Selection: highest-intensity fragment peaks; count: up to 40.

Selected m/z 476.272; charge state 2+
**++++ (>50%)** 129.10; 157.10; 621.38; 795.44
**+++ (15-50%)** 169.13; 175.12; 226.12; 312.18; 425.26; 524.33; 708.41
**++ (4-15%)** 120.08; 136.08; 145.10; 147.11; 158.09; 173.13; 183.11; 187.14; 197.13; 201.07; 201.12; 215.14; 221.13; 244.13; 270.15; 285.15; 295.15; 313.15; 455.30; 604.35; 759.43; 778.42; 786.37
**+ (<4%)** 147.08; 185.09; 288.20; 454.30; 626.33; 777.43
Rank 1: (carb)-LSSPVLHR (confidence 0.90)
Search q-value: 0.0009
Taxon: Homo sapiens
Observed mass: 950.529 Da
Stretches of unproven order: none
Peak identities:
* 175.12 = y1+
* 312.18 = y2+
* 425.26 = y3+
* 524.33 = y4+
* 621.38 = y5+
* 708.41 = y6+
* 795.44 = y7+
* 157.10 = b1+
* 244.13 = b2+
* 158.09 = y1-NH3+
* 295.15 = y2-NH3+
* 604.35 = y5-NH3+
* 778.42 = y7-NH3+
* 226.12 = b2-H2O+
* 313.15 = b3-H2O+
* 129.10 = a1+
* 169.13 = internal-PV-CO
* 185.09 = internal-SP
* 197.13 = internal-PV

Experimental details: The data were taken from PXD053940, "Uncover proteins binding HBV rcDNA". Derived from Homo sapiens. Recorded for this sample: strain: HepG2-NTCP-K7; material: cell extract; time: 5 min; extract: streptavidin bead pull-down, urea elution. The proteins had been digested by trypsin. Instrument: Orbitrap Exploris 480; fragmentation: HCD.